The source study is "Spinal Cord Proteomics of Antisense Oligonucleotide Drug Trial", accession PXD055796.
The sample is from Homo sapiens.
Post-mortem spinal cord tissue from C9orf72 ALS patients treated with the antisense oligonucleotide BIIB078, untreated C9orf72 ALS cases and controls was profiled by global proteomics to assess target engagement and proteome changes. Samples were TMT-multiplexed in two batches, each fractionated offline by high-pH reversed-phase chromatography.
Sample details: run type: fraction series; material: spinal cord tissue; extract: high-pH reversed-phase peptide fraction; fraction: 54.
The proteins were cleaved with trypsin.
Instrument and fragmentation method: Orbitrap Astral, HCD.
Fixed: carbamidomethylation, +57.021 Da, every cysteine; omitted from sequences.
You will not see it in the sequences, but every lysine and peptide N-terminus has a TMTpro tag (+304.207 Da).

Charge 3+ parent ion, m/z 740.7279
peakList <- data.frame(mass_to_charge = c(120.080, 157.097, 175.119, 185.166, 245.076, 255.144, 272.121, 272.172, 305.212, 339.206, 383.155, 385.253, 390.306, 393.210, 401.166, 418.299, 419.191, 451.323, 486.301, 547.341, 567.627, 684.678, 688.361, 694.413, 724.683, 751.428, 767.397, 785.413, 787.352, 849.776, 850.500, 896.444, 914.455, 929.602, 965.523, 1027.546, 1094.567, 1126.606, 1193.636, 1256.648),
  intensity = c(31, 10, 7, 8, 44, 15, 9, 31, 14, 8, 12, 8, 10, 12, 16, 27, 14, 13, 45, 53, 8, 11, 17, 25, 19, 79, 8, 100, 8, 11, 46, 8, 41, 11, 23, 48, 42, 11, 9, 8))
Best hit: IEFGVDEVIEPSDTLPR
P(correct): 99%
Modified residues: only the fixed ones
Formula: C93[13C]7H159N21[15N]2O33
Calculated mass: 2219.1646 Da
Matched intensity: 87%
Cleavages seen: 15 of 16
Taxon: Homo sapiens
Peak identities:
| m/z | ion |
|---|---|
| 120.080 | immonium F |
| 157.097 | GV internal |
| 175.119 | y1 |
| 245.076 | DE internal |
| 255.144 | y2-NH3 |
| 272.121 | GVD internal |
| 272.172 | y2 |
| 305.212 | cleaved tag |
| 385.253 | y3 |
| 390.306 | a1 |
| 393.210 | y7++ |
| 401.166 | GVDE internal |
| 418.299 | b1 |
| 419.191 | FGVD internal |
| 486.301 | y4 |
| 547.341 | b2 |
| 688.361 | y6 |
| 694.413 | b3 |
| 751.428 | b4 |
| 767.397 | y7-H2O |
| 785.413 | y7 |
| 850.500 | b5 |
| 896.444 | y8-H2O |
| 914.455 | y8 |
| 965.523 | b6 |
| 1027.546 | y9 |
| 1094.567 | b7 |
| 1126.606 | y10 |
| 1193.636 | b8 |